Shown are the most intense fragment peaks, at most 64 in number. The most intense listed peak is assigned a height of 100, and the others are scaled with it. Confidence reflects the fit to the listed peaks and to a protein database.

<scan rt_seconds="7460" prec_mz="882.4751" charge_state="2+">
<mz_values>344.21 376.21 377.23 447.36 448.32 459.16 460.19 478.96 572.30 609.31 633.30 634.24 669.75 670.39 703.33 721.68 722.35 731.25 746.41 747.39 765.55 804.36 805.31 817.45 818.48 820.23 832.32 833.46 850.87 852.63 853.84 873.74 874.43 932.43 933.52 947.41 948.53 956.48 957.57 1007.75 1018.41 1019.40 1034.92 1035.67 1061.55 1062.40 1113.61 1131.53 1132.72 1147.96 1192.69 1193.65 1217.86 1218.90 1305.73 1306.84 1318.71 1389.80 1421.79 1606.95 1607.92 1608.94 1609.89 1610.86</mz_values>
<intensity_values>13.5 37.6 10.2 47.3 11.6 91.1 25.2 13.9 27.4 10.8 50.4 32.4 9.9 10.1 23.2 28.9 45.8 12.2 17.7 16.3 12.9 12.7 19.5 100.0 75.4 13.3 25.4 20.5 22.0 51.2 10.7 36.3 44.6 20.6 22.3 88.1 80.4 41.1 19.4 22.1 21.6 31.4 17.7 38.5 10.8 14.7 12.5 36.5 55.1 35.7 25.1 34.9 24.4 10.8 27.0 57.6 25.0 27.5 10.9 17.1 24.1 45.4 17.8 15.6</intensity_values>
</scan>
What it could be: {"[TMT6plex]-NDIMEDALWAK[TMT6plex]": "99%"}
Formula: C73[13C]8H128N16[15N]2O23S
Theoretical neutral mass: 1762.9330 Da
Precursor mass error: +1.5 ppm
Explained intensity: 42%
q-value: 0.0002
From protein: 6-deoxyerythronolide-B synthase EryA1 (PAPYR_2110, A0ABQ8UUU9)
Protein positions: 6147-6157
Protein's organism: Paratrimastix pyriformis
Measured neutral mass: 1762.936 Da
Order not fixed by the main ion series: none
Fragment assignments: b1 344.21, y1 376.21, y1 isotope 377.23, y2 447.36, y2 isotope 448.32, b2 459.16, b2 isotope 460.19, b3 572.30, y3 633.30, b4 703.33, y4 746.41, a5 804.36, y5 817.45, b5 832.32, precursor-H2O^2+ 873.74, precursor-NH3^2+ 874.43, y6 932.43, b6 947.41, b7 1018.41, y7 1061.55, b8 1131.53, y8 1192.69, y9 1305.73

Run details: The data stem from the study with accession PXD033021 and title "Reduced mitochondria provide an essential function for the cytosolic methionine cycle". The sample derives from Paratrimastix pyriformis. Recorded for this sample: material: cells; tmt channels: differential centrifugation subcellular fractions (LOPIT). The enzyme used for digestion was trypsin. Instrument used: Orbitrap Fusion. Fragmentation used: CID. Fragments were measured at unit resolution, so match them within 0.5 m/z.